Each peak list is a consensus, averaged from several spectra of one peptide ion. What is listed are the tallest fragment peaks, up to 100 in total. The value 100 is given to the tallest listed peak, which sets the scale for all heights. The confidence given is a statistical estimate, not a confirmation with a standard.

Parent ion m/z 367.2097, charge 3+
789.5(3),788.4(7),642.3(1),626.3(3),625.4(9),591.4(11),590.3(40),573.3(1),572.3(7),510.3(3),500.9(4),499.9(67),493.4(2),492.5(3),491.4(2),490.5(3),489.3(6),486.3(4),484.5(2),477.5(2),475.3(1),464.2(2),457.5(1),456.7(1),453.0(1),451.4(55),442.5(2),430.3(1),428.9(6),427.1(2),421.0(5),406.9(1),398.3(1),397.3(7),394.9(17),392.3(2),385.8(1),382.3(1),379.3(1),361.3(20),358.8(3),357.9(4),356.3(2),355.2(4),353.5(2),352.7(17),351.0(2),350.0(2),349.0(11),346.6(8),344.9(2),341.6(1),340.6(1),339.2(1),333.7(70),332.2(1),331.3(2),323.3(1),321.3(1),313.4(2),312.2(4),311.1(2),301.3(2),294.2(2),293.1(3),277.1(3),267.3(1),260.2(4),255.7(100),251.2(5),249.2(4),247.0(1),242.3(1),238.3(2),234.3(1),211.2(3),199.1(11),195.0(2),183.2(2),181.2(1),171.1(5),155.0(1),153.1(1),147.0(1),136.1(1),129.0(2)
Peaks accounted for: 255.7: y(4)++, 333.7: y(8)+++, 499.9: y(8)++, 451.4: y(7)++, 590.3: b(5)+, 361.3: precursor-H2O+++, 394.9: y(6)++, 591.4: b(5)+ iso1, 199.1: b(2)+, 625.4: y(5)+, 788.4: y(6)+, 397.3: y(3)+, 572.3: b(5)-H2O+, 260.2: y(2)+, 312.2: b(3)+, 626.3: y(5)+ iso1, 789.5: y(6)+ iso1, 510.3: y(4)+, 477.5: b(8)++, 238.3: b(4)++, 573.3: b(5)-H2O+ iso1, 398.3: y(3)+ iso1
Shortlist: {"TPLYDLHLK": 0.99}
Mods: none
Monoisotopic mass: 1098.6073 Da
Share of listed intensity explained: 73%
Bond coverage: 8 of 8
Taxon: Schizosaccharomyces pombe

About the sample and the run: Origin (species): Schizosaccharomyces pombe. Fragmentation was carried out by CID. Fragment tolerance: 0.5 m/z.